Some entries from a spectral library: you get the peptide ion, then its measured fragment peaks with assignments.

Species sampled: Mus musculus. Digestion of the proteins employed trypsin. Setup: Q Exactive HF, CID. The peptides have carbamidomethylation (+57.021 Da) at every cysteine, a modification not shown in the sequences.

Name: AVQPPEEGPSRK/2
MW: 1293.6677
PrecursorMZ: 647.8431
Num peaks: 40
299.1731 3 b3
335.1468 2
405.2096 2
417.1989 3
434.7080 7
517.2209 3
531.2914 2
544.3162 2 y5
545.2733 3
553.7825 5 y10-H2O++
554.2742 10 y10-NH3++
603.2605 2
632.3370 4
633.8098 8
639.3260 2 precursor-NH3++
642.2878 3
673.3630 3 y6
681.3195 2
690.8268 2
720.3634 4
740.3206 2
740.3292 3
743.3270 3
776.3459 3
802.3960 2 y7
824.4216 2
868.4099 3
899.4608 15 y8
978.5065 3 y9-H2O
980.4977 5
990.4523 3
996.5121 100 y9
1093.5143 2
1107.5424 19 y10-NH3
1124.5603 6 y10
1124.5796 3
1278.7126 4
1294.6721 29 precursor
1296.5559 6
1296.7394 36
Confidence in the match: 99%

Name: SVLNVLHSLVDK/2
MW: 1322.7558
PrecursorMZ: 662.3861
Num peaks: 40
262.1402 9 y2
300.1923 7 b3
327.2028 14 internal VLN
361.2093 5 y3
414.2357 10 b4
437.2495 6 internal VLHS
464.2623 4 internal NVLH
485.3079 5 a5
495.2925 4 b5-H2O
496.2711 10
512.7939 9 y9++
513.3011 13 b5
550.3351 4
552.2786 4
561.3250 24 y5
626.3862 4 b6
645.3647 5
665.3702 8
683.3738 4
698.3832 48 y6
735.4586 6
763.4454 10 b7
777.4685 7
811.4694 48 y7
820.4532 5
850.4793 9 b8
876.5316 4
878.4694 6
894.5303 4
910.5424 23 y8
935.5583 7
945.5503 4 b9-H2O
991.5568 5
1007.5651 6
1024.5828 41 y9
1035.5576 6
1062.6283 9 b10
1137.6633 63 y10
1306.7454 15
1323.7646 100 precursor
Confidence in the match: 99%